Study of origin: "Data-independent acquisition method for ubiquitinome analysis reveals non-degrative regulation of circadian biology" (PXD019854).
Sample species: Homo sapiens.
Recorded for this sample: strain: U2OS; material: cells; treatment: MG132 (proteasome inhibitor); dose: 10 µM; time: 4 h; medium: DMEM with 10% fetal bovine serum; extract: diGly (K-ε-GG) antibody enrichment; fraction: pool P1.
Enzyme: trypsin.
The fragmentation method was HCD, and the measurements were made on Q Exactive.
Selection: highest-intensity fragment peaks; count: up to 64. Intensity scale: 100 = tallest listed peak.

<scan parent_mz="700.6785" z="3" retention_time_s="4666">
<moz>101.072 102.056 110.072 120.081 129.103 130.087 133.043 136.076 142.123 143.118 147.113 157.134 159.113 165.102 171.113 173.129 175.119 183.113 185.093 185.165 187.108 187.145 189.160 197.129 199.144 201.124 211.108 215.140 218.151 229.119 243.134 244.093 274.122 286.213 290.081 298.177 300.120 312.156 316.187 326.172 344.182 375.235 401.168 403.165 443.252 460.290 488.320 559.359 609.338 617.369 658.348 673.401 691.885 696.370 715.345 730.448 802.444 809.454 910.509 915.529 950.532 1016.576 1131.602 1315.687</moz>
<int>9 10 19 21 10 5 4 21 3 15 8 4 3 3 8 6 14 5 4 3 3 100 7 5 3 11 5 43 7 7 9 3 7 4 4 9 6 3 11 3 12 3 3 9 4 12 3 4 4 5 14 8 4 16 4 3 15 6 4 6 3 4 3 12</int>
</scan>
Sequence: IC(cam)EIQAVDC(cam)TTISSFTVR
How sure: 99%
Formula: C88H146N24O31S2
Precursor mass error: +5.2 ppm
Matched intensity: 19%
Cleavages seen: 9 of 17
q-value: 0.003
Residues the ladder does not order: I1-C2, I4-A6, V7-T10, S14-F15, T16-V17
Peak identities:
  101.072 imm. Q
  102.056 imm. E
  120.081 imm. F
  133.043 imm. C(cam)
  175.119 y1
  274.122 b2
  375.235 y3
  403.165 b3
  609.338 y5
  696.370 y6
  715.345 b6
  809.454 y7
  910.509 y8